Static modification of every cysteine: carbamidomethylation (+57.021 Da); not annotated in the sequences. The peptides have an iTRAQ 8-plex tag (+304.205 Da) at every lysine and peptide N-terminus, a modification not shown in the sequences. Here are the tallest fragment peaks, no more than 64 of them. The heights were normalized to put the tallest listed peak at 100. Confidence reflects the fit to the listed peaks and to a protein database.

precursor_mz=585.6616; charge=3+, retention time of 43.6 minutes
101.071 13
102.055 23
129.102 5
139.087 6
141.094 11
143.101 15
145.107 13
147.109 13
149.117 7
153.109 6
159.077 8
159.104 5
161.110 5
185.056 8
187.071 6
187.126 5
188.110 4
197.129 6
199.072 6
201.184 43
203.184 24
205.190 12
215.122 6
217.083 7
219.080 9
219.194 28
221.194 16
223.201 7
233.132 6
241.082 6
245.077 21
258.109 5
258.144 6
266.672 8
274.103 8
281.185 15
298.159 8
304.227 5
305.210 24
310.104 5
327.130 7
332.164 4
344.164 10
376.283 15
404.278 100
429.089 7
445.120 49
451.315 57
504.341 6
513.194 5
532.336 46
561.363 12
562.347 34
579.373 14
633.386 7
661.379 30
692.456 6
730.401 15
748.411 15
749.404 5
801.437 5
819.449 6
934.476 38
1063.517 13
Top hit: VQESADELQK (0.99)
Molecular formula: C61[13C]14H127N19[15N]2O26
Mass error: -2.4 ppm
Cleavages seen: 9 of 9
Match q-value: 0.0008
Order not shown by the fragments: none
Annotated peaks: 451.315 -> y1; 579.373 -> y2; 692.456 -> y3; 404.278 -> b1; 532.336 -> b2; 661.379 -> b3; 748.411 -> b4; 819.449 -> b5; 934.476 -> b6; 1063.517 -> b7; 561.363 -> y2-H2O; 562.347 -> y2-NH3; 730.401 -> b4-H2O; 801.437 -> b5-H2O; 376.283 -> a1; 504.341 -> a2; 633.386 -> a3; 159.077 -> int. SA; 187.071 -> int. AD; 199.072 -> int. ES-H2O; 217.083 -> int. ES; 245.077 -> int. DE; 258.109 -> int. QE; 274.103 -> int. SAD; 101.071 -> Imm-Q; 102.055 -> Imm-E; 305.210 -> tag ion; 749.404 -> b4 isotope

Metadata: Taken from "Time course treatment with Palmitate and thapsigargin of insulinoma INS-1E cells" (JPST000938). Sample species: Rattus rattus. The protease used was trypsin. The measurements used LTQ Orbitrap Velos as the mass spectrometer and HCD for fragmentation.